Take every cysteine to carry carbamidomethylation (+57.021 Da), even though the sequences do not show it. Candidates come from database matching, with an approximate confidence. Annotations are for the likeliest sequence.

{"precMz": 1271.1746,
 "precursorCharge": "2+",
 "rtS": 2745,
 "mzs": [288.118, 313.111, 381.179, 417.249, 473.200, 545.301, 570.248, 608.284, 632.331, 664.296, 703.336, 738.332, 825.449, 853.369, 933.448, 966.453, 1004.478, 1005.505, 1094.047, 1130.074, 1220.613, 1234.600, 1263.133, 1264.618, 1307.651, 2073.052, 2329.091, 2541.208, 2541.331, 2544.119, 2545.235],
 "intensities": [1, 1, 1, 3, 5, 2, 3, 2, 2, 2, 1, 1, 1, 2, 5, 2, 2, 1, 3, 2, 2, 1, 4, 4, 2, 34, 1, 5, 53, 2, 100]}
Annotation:
y5: 664.296
y8 +PTA: 933.448
y9 +A: 1004.478
b9: 825.449
precursor: 2541.331
Suggested sequence: TGPTAGILNLLSGGTALAPTANPYDR 60% or something unlisted 40%
Measured neutral mass: 2540.335 Da

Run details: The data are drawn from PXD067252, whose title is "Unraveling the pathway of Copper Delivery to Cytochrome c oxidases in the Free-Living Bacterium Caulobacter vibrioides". This sample is of Caulobacter vibrioides NA1000 origin. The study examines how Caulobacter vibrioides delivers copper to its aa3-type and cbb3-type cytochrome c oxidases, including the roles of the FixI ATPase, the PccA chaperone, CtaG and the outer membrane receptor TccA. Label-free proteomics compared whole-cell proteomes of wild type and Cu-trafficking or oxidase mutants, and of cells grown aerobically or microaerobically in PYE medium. Sample details: strain: NA1000; material: whole cells. The peptides come from proteins digested with trypsin. Mass spectrometer used: timsTOF Pro.